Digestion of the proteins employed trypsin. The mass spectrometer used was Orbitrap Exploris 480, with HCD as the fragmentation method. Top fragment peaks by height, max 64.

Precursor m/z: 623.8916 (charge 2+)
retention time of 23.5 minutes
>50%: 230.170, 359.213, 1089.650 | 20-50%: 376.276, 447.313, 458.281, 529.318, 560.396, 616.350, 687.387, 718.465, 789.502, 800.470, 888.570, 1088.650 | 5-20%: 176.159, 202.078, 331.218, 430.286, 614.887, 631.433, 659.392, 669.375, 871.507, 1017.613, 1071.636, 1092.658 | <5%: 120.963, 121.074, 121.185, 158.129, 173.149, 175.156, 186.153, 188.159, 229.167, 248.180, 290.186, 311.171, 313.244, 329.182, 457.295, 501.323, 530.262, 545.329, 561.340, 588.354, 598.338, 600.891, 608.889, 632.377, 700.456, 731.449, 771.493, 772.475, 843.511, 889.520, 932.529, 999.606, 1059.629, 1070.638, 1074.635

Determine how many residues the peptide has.
8 residues long.

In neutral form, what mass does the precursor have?
Taking the proton mass 1.00728 off the m/z and then multiplying by 2 gives 1245.769 Da.

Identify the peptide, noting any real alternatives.
[TMT6plex]-EVASAIAK[TMT6plex]
Probability correct: 0.99

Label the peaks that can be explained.
cleaved tag (230.170) | int. VASA (329.182) | a1 (331.218) | b1 (359.213) | y1 (376.276) | a2 (430.286) | y2 (447.313) | b2 (458.281) | a3 (501.323) | b3 (529.318) | y3 (560.396) | a4 (588.354) | b4-H2O (598.338) | prec-H2O(2+) (614.887) | b4 (616.350) | y4 (631.433) | a5 (659.392) | b5-H2O (669.375) | b5 (687.387) | y5-H2O (700.456) | y5 (718.465) | y6-H2O (771.493) | y6-NH3 (772.475) | y6 (789.502) | b6 (800.470) | a7 (843.511) | b7 (871.507) | y7 (888.570)

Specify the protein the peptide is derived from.
Small ribosomal subunit protein uS5 (rpsE, A0A1Z3W7G6, Chryseobacterium indologenes), residues 61 to 68; it is shared, with other genes numbering 1.

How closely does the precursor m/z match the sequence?
The m/z should be 623.8922 in theory, so the error is -0.9 ppm.